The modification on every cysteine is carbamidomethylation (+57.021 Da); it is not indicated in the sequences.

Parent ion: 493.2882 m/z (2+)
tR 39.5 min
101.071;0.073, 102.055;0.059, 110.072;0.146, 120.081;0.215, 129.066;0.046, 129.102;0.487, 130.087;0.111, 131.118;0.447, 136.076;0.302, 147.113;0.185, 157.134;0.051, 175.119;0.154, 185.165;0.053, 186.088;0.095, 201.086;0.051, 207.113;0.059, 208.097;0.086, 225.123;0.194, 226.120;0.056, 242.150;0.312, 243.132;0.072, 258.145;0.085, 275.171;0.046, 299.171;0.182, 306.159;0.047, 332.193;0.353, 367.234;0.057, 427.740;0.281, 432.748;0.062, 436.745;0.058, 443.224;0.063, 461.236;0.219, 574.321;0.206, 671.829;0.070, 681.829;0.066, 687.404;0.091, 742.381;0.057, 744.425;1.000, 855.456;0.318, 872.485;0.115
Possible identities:
* IQGLLEGQK (0.99)
Mods: none
Monoisotopic mass: 984.5604 Da
Explained intensity: 69%
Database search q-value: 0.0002
Protein match: Aldehyde dehydrogenase (ALDH3A2, A0ABI7XY13)
Position in protein: 291-299
Protein's organism: Felis catus
Peak assignments:
101.07	imm(Q)
102.06	imm(E)
129.10	y1-H2O
130.09	y1-NH3
147.11	y1
186.09	internal-QG
225.12	b2-NH3
242.15	b2
243.13	internal-LE
258.15	y2-NH3
275.17	y2
299.17	b3
332.19	y3
427.74	y8-H2O++
436.75	y8++
443.22	y4-H2O
461.24	y4
574.32	y5
687.40	y6
744.43	y7
855.46	y8-NH3
872.49	y8

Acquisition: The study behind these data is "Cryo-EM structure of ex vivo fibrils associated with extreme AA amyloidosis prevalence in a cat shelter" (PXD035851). The analysed material came from Felis catus. AA amyloid fibrils were extracted post-mortem from the kidney of a domestic short hair cat that died of renal failure in a shelter with high AA amyloidosis prevalence. The fibril extract was analysed by cryo-EM for structure and by LC-MS/MS to identify the fibril protein (serum amyloid A). There is a single proteomics run and no comparison groups. Sample conditions: strain: domestic short hair; material: kidney; health: AA amyloidosis with renal failure; setting: animal shelter. Proteolysis: trypsin. These are HCD spectra acquired on Q Exactive.